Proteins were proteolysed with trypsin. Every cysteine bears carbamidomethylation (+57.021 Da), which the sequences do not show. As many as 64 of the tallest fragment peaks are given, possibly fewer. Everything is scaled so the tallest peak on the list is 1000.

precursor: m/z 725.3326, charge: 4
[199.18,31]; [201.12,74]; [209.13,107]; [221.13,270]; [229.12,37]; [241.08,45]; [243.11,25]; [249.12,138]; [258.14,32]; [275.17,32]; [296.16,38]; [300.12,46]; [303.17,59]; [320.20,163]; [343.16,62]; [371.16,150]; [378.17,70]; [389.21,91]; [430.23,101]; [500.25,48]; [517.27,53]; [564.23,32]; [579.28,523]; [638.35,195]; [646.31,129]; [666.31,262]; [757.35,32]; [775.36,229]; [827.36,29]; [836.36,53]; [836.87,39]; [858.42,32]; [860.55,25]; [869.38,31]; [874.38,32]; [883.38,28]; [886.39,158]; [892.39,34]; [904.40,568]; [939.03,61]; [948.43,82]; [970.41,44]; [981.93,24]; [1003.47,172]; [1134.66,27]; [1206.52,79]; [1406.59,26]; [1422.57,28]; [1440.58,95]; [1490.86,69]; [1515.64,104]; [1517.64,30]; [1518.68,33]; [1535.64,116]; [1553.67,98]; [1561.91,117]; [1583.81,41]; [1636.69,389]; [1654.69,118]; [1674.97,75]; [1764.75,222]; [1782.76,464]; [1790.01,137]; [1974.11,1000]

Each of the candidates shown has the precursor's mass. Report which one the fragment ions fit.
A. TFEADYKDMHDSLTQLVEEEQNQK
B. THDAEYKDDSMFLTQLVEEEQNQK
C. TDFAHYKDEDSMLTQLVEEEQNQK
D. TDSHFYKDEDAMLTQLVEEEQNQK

Candidate A. Ion matches (b and y): 16 for A, 12 for B, 12 for C and 12 for D.

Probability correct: 99%
Interpreted peaks: 275.17 = y2 +QK; 389.21 = y3 +N; 517.27 = y4 +Q; 646.31 = y5 +E; 775.36 = y6 +E; 904.40 = y7 +E; 1003.47 = y8 +V; 249.12 = b2 +TF; 378.17 = b3 +E; 564.23 = b5 +AD; 970.41 = b8 +YKD; 1440.58 = b12; 1553.67 = b13 +L; 1654.69 = b14 +T; 1782.76 = b15 +Q; 948.43 = b16 2+ +L; 258.14 = y2-NH3; 500.25 = y4-NH3; 757.35 = y6-H2O; 886.39 = y7-H2O; 1422.57 = b12-H2O; 1535.64 = b13-H2O; 1636.69 = b14-H2O; 1764.75 = b15-H2O; 883.38 = b15-NH3 2+; 221.13 = a2; 229.12 = int(VE); 243.11 = int(QN)
Probably mixed in: VTPSDLASLGVHHSTLSVLLK, 3+, precursor 725.41. Ions: 201.12 = b2; 860.55 = y8; 1134.66 = y10; 1490.86 = y14; 1561.91 = y15; 1790.01 = y17; 1974.11 = y19